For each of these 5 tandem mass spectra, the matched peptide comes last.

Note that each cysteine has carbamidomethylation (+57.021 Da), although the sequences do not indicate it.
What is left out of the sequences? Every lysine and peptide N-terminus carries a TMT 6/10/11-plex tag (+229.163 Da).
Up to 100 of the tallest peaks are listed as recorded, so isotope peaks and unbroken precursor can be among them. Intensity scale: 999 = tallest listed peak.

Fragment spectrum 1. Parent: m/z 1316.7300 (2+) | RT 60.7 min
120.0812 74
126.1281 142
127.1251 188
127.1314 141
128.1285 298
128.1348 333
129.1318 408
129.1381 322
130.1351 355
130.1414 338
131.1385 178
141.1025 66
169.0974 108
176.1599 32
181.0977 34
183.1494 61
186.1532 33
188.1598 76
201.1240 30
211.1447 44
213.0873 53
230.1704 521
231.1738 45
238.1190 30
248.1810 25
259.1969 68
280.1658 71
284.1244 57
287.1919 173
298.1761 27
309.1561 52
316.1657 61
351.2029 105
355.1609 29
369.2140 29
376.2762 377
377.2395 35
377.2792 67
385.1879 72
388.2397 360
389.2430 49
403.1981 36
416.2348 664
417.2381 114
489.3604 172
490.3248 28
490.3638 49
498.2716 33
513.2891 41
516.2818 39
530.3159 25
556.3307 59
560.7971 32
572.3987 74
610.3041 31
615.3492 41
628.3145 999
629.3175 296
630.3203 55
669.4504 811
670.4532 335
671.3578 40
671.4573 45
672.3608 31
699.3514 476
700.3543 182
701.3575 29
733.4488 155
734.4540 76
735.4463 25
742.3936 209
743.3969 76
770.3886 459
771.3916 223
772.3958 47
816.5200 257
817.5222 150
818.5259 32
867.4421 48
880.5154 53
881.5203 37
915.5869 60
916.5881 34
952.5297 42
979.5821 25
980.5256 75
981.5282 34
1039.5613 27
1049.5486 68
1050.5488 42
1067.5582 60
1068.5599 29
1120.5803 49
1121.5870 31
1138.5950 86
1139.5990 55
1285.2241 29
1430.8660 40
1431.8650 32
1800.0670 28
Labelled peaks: y_1 +K = 376.2762, y_2 +L = 489.3604, y_4 +PM(ox) = 733.4488, y_5 +F = 880.5154, y_6 +V = 979.5821, b_1 +G = 287.1919, b_2 +E = 416.2348, b_3 +P = 513.2891, b_4 +D = 628.3145, b_5 +A = 699.3514, b_6 +A = 770.3886, b_7 +P = 867.4421, b_8 +L = 980.5256, b_9 +S = 1067.5582, b_10 +A = 1138.5950, y_3-CH4SO = 572.3987, y_4-CH4SO = 669.4504, y_5-CH4SO = 816.5200, y_6-CH4SO = 915.5869, y_11-CH4SO = 1430.8660, b_4-H2O = 610.3041, b_9-H2O = 1049.5486, b_10-H2O = 1120.5803, a_1 = 259.1969, a_2 = 388.2397, a_5 = 671.3578, a_6 = 742.3936, a_8 = 952.5297, a_9 = 1039.5613, internal-AP-CO = 141.1025, internal-AP = 169.0974, internal-PL-CO = 183.1494, internal-LS = 201.1240, internal-PL = 211.1447, internal-PD = 213.0873, internal-PLS-H2O = 280.1658, internal-PDA = 284.1244, internal-PLS = 298.1761, internal-PAF = 316.1657, internal-PDAA = 355.1609, internal-APLS = 369.2140, internal-PAFS = 403.1981, internal-PAFSL = 516.2818, internal-PAFSLV = 615.3492, Imm-F = 120.0812, tag ion = 230.1704, tag reporter = 126.1281, tag reporter = 127.1251, tag reporter = 127.1314, tag reporter = 128.1285, tag reporter = 128.1348, tag reporter = 129.1318, tag reporter = 129.1381, tag reporter = 130.1351, tag reporter = 130.1414, tag reporter = 131.1385, tag ion+i = 231.1738, y_1+i = 377.2792, a_2+i = 389.2430, b_2+i = 417.2381, y_2+i = 490.3638, b_4+i = 629.3175, b_4+2i = 630.3203, y_4-CH4SO+i = 670.4532, y_4-CH4SO+2i = 671.4573, a_5+i = 672.3608, b_5+i = 700.3543, b_5+2i = 701.3575, y_4+i = 734.4540, a_6+i = 743.3969, b_6+i = 771.3916, b_6+2i = 772.3958, y_5-CH4SO+i = 817.5222, y_5-CH4SO+2i = 818.5259, y_5+i = 881.5203, y_6-CH4SO+i = 916.5881, b_8+i = 981.5282, b_9-H2O+i = 1050.5488, b_9+i = 1068.5599, b_10-H2O+i = 1121.5870, b_10+i = 1139.5990, y_11-CH4SO+i = 1431.8650
Rank 1: GEPDAAPLSAPAFSLVFPM(ox)LK - 99%

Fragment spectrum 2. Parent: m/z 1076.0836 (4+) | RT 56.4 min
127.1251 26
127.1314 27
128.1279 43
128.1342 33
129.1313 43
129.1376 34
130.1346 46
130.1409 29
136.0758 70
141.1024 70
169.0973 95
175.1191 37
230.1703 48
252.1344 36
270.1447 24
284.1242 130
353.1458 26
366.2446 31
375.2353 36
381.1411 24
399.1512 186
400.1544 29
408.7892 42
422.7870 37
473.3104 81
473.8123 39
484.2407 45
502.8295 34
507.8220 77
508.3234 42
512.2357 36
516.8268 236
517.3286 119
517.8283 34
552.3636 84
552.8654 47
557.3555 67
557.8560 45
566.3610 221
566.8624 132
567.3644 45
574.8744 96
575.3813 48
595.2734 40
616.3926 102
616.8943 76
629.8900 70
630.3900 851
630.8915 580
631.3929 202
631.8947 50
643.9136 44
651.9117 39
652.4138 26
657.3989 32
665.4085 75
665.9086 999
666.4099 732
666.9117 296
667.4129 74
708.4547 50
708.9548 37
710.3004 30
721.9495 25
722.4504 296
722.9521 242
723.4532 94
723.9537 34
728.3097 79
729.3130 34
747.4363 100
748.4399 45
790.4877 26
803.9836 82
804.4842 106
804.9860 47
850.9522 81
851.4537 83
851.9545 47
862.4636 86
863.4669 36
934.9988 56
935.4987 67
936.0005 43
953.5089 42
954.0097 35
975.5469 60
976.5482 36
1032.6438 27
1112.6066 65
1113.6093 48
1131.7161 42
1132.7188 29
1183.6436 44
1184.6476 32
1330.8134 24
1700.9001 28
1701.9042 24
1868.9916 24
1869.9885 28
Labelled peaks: y_1 +R = 175.1191, y_3 +LS = 375.2353, y_7 = 747.4363, y_8 +D = 862.4636, y_9 +L = 975.5469, y_10 +H = 1112.6066, y_11 +A = 1183.6436, y_16 = 1700.9001, y_16^2 = 850.9522, y_18 +PA = 1868.9916, y_18^2 = 934.9988, b_3^2 +KGS = 366.2446, b_4^2 +I = 422.7870, b_5^2 +T = 473.3104, b_6 +S = 1032.6438, b_6^2 = 516.8268, b_7 +V = 1131.7161, b_7^2 = 566.3610, b_8^2 +Q = 630.3900, b_9 +A = 1330.8134, b_9^2 = 665.9086, b_10^2 +I = 722.4504, b_11^2 +Y = 803.9836, b_6-H2O^2 = 507.8220, b_7-H2O^2 = 557.3555, b_9-NH3^2 = 657.3989, internal-PA-CO = 141.1024, internal-PA = 169.0973, internal-PAT-H2O = 252.1344, internal-PAT = 270.1447, internal-PAD = 284.1242, internal-PADD = 399.1512, internal-PADDL = 512.2357, Imm-Y = 136.0758, tag ion = 230.1703, tag reporter = 127.1251, tag reporter = 127.1314, tag reporter = 128.1279, tag reporter = 128.1342, tag reporter = 129.1313, tag reporter = 129.1376, tag reporter = 130.1346, tag reporter = 130.1409, internal-PADD+i = 400.1544, b_5^2+i = 473.8123, b_6-H2O^2+i = 508.3234, b_6^2+i = 517.3286, b_6^2+2i = 517.8283, b_7-H2O^2+i = 557.8560, b_7^2+i = 566.8624, b_7^2+2i = 567.3644, b_8^2+i = 630.8915, b_8^2+2i = 631.3929, b_8^2+3i = 631.8947, b_9^2+i = 666.4099, b_9^2+2i = 666.9117, b_9^2+3i = 667.4129, b_10^2+i = 722.9521, b_10^2+2i = 723.4532, b_10^2+3i = 723.9537, y_7+i = 748.4399, b_11^2+i = 804.4842, b_11^2+2i = 804.9860, y_16^2+i = 851.4537, y_16^2+2i = 851.9545, y_8+i = 863.4669, y_18^2+i = 935.4987, y_18^2+2i = 936.0005, y_9+i = 976.5482, y_10+i = 1113.6093, b_7+i = 1132.7188, y_11+i = 1184.6476, y_16+i = 1701.9042, y_18+i = 1869.9885
Rank 1: KGSITSVQAIYVPADDLTDPAPATTFAHLDATTVLSR - 99%

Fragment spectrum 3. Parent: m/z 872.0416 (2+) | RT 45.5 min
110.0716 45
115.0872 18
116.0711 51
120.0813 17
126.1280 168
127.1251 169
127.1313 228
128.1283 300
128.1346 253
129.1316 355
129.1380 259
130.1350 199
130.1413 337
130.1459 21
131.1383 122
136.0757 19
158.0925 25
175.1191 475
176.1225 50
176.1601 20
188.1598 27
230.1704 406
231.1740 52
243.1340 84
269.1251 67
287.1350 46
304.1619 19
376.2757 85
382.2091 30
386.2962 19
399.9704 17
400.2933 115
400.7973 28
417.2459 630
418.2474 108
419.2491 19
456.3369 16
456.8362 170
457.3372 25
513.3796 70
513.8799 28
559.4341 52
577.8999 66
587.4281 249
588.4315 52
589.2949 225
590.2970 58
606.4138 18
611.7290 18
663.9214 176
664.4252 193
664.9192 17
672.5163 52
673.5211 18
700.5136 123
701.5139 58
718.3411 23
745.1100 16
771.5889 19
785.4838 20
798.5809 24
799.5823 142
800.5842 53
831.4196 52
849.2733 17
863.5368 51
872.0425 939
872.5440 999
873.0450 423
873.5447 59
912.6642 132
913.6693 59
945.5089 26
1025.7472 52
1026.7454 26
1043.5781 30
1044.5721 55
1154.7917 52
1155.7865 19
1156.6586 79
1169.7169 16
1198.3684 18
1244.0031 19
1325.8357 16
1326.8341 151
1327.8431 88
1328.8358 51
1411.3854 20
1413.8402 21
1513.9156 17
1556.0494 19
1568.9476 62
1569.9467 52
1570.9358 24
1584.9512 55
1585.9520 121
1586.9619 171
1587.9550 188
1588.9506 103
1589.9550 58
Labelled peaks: y_1 +R = 175.1191, y_2 +E = 304.1619, y_3 +L = 417.2459, y_5 +GD = 589.2949, y_6 +E = 718.3411, y_7 +I = 831.4196, y_9 +VI = 1043.5781, y_10 +L = 1156.6586, b_1 +K = 587.4281, b_2 +L = 700.5136, b_3 +V = 799.5823, b_4 +I = 912.6642, b_5 +I = 1025.7472, b_5^2 = 513.3796, b_6 +E = 1154.7917, b_6^2 = 577.8999, b_7^2 +G = 606.4138, b_8 +D = 1326.8341, b_8^2 = 663.9214, y_1-NH3 = 158.0925, y_2-NH3 = 287.1350, a_1 = 559.4341, a_2 = 672.5163, a_3 = 771.5889, prec-NH3^2 = 863.5368, prec^2 = 872.0425, internal-IE = 243.1340, tag ion = 230.1704, tag reporter = 126.1280, tag reporter = 127.1251, tag reporter = 127.1313, tag reporter = 128.1283, tag reporter = 128.1346, tag reporter = 129.1316, tag reporter = 129.1380, tag reporter = 130.1350, tag reporter = 130.1413, tag reporter = 130.1459, tag reporter = 131.1383, y_1+i = 176.1225, tag ion+i = 231.1740, y_3+i = 418.2474, y_3+2i = 419.2491, b_5^2+i = 513.8799, b_1+i = 588.4315, y_5+i = 590.2970, b_8^2+i = 664.4252, a_2+i = 673.5211, b_2+i = 701.5139, b_3+i = 800.5842, prec^2+i = 872.5440, prec^2+2i = 873.0450, prec^2+3i = 873.5447, b_4+i = 913.6693, b_5+i = 1026.7454, b_6+i = 1155.7865, b_8+i = 1327.8431, b_8+2i = 1328.8358
Rank 1: KLVIIEGDLER - 99%

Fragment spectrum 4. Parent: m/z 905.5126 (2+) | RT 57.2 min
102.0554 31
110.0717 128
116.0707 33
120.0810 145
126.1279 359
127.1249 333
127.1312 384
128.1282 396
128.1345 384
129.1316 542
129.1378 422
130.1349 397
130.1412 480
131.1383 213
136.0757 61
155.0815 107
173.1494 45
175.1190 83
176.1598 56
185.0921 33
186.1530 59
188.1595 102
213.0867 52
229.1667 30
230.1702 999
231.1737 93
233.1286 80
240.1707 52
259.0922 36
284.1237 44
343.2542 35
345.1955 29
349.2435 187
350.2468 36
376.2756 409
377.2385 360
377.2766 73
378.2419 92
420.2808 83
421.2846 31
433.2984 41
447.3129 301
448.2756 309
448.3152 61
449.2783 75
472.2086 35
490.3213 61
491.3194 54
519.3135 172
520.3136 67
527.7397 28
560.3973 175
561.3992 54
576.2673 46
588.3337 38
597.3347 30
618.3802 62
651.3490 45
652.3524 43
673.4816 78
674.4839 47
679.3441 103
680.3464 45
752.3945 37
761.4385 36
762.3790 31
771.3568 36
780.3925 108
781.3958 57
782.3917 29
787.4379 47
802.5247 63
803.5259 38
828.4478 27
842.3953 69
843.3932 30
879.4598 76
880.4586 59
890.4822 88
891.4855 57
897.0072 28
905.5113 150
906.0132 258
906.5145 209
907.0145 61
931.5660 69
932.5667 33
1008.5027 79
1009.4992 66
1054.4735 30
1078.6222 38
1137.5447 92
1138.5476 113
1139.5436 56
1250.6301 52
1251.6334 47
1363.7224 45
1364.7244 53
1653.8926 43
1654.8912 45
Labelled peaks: y_1 +K = 376.2756, y_2 +A = 447.3129, y_3 +L = 560.3973, y_4 +I = 673.4816, y_5 +E = 802.5247, y_6 +E = 931.5660, b_1 +F = 377.2385, b_2 +A = 448.2756, b_3 +A = 519.3135, b_4 +C = 679.3441, b_5 +T = 780.3925, b_6 +V = 879.4598, b_7 +E = 1008.5027, b_8 +E = 1137.5447, b_9 +I = 1250.6301, b_10 +L = 1363.7224, b_5-H2O = 762.3790, a_1 = 349.2435, a_2 = 420.2808, a_4 = 651.3490, a_5 = 752.3945, prec-NH3^2 = 897.0072, prec^2 = 905.5113, internal-EE = 259.0922, Imm-E = 102.0554, Imm-F = 120.0810, tag ion = 230.1702, tag reporter = 126.1279, tag reporter = 127.1249, tag reporter = 127.1312, tag reporter = 128.1282, tag reporter = 128.1345, tag reporter = 129.1316, tag reporter = 129.1378, tag reporter = 130.1349, tag reporter = 130.1412, tag reporter = 131.1383, tag ion+i = 231.1737, a_1+i = 350.2468, y_1+i = 377.2766, b_1+i = 378.2419, a_2+i = 421.2846, y_2+i = 448.3152, b_2+i = 449.2783, b_3+i = 520.3136, y_3+i = 561.3992, y_4+i = 674.4839, b_4+i = 680.3464, b_5+i = 781.3958, y_5+i = 803.5259, b_6+i = 880.4586, prec^2+i = 906.0132, prec^2+2i = 906.5145, prec^2+3i = 907.0145, y_6+i = 932.5667, b_7+i = 1009.4992, b_8+i = 1138.5476, b_8+2i = 1139.5436, b_9+i = 1251.6334, b_10+i = 1364.7244
Rank 1: FAACTVEEILAK - 99%

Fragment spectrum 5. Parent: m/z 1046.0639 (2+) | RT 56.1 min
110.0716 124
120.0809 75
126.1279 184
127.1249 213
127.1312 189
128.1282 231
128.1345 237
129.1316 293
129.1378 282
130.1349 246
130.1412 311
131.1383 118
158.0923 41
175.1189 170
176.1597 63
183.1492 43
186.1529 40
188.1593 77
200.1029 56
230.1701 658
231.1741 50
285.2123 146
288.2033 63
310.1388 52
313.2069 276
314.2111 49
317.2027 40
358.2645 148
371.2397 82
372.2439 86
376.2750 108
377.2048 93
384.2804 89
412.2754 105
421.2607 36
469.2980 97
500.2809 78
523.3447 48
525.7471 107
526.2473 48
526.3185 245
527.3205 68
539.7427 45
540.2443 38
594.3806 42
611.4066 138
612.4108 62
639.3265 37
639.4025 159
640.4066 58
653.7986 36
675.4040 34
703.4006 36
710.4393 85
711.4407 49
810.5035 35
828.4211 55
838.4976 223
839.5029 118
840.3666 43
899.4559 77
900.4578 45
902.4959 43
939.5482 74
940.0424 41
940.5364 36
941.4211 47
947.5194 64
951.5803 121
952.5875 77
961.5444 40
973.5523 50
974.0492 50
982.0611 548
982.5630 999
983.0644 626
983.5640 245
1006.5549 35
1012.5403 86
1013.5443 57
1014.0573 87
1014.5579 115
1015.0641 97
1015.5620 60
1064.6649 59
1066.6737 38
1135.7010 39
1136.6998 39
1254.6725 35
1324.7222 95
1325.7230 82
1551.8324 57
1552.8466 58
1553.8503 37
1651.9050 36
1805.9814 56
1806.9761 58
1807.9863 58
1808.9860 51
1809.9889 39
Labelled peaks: y_1 +R = 175.1189, y_2 +L = 288.2033, b_1 +M(ox) = 377.2048, b_5 = 703.4006, b_7 +AQ = 902.4959, y_1-NH3 = 158.0923, y_3-CH4SO = 371.2397, y_4-CH4SO = 500.2809, y_7-CH4SO = 828.4211, y_8-CH4SO = 899.4559, y_9-CH4SO = 1012.5403, y_12-CH4SO = 1324.7222, b_2-CH4SO = 412.2754, b_3-CH4SO = 469.2980, b_4-CH4SO = 526.3185, b_5-CH4SO = 639.4025, b_6-CH4SO = 710.4393, b_7-CH4SO = 838.4976, b_8-CH4SO = 951.5803, b_9-CH4SO = 1064.6649, b_10-CH4SO = 1135.7010, a_5 = 675.4040, prec-CH4SO^2 = 1014.0573, tag ion = 230.1701, tag reporter = 126.1279, tag reporter = 127.1249, tag reporter = 127.1312, tag reporter = 128.1282, tag reporter = 128.1345, tag reporter = 129.1316, tag reporter = 129.1378, tag reporter = 130.1349, tag reporter = 130.1412, tag reporter = 131.1383, tag ion+i = 231.1741, b_4-CH4SO+i = 527.3205, b_5-CH4SO+i = 640.4066, b_6-CH4SO+i = 711.4407, b_7-CH4SO+i = 839.5029, y_8-CH4SO+i = 900.4578, b_8-CH4SO+i = 952.5875, y_9-CH4SO+i = 1013.5443, prec-CH4SO^2+i = 1014.5579, prec-CH4SO^2+2i = 1015.0641, prec-CH4SO^2+3i = 1015.5620, b_10-CH4SO+i = 1136.6998, y_12-CH4SO+i = 1325.7230
Rank 1: M(ox)VGGIAQIIAAQEEM(ox)LR - 90%

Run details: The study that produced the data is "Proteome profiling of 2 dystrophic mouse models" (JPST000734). The sample originates from Mus musculus. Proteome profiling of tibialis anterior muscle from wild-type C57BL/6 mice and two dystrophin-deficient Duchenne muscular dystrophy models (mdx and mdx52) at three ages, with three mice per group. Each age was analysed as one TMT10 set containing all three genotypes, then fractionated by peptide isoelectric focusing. Proteolysis was carried out with trypsin. How were the spectra acquired? On Q Exactive, using HCD.